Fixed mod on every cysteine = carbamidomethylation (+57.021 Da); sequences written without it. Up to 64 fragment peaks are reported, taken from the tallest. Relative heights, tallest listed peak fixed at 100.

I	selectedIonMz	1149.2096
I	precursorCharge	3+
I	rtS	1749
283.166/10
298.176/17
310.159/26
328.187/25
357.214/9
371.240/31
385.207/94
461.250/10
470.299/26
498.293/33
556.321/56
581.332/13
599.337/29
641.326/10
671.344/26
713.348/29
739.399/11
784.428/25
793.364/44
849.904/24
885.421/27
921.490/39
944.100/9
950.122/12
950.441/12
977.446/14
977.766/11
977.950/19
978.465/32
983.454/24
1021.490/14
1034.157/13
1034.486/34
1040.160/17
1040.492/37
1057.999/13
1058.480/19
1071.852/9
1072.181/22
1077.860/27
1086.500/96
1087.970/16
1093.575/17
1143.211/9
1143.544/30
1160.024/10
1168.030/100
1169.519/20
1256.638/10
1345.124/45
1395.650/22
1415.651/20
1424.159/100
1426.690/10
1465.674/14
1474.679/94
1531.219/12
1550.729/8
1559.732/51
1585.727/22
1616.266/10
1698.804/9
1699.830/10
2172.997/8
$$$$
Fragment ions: 371.240 y3 +PVR, 556.321 y5 +GQ, 671.344 y6 +D, 784.428 y7 +L, 921.490 y8 +H, 461.250 y8²⁺, 641.326 y11²⁺ +CTV, 713.348 y13²⁺ +GS, 1585.727 y14 +C, 793.364 y14²⁺, 1698.804 y15 +L, 849.904 y15²⁺, 885.421 y16²⁺ +A, 977.950 y18²⁺ +GQ, 1057.999 y19²⁺ +C, 1086.500 y20²⁺ +G, 1168.030 y21²⁺ +Y, 1345.124 y22²⁺ +K[+226.0776], 1395.650 y23²⁺ +T, 1424.159 y24²⁺ +G, 1474.679 y25²⁺ +T, 1531.219 y26²⁺ +L, 1559.732 y27²⁺ +G, 1616.266 y28²⁺ +L, 328.187 b3 +DVL, 385.207 b4 +G, 498.293 b5 +L, 599.337 b6 +T, 1415.651 y24-NH3²⁺, 1550.729 y27-H2O²⁺, 581.332 b6-H2O, 739.399 b8-H2O, 1093.575 b9-H2O, 1256.638 b10-H2O, 1465.674 b26-NH3²⁺, 357.214 a4, 470.299 a5, 1143.211 precursor-H2O³⁺, 1143.544 precursor-NH3³⁺
Leading candidate: DVLGLTGTK[+226.0776]YGCGQALCGSCTVHLDGQPVR
How sure: 0.90
Mods: biotinylation on K9
Chemical formula: C144H233N43O47S4
Theoretical neutral mass: 3444.6047 Da
Precursor error: +0.7 ppm
Matched intensity: 74%
Cleavages seen: 21 of 29
Precursor neutral mass: 3444.607 Da

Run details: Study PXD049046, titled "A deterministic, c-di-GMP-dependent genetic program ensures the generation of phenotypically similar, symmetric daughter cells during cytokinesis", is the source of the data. Sample species: Myxococcus xanthus. Sample details: material: cells; treatment: biotin 100 µM and cephalexin 35 µg/ml; time: 4 h; medium: 1% CTT liquid medium; extract: streptavidin enrichment of biotinylated proteins, on-bead tryptic digest. Peptides were generated by digestion with trypsin. The spectra come from Orbitrap Exploris 480, and fragmentation was by HCD.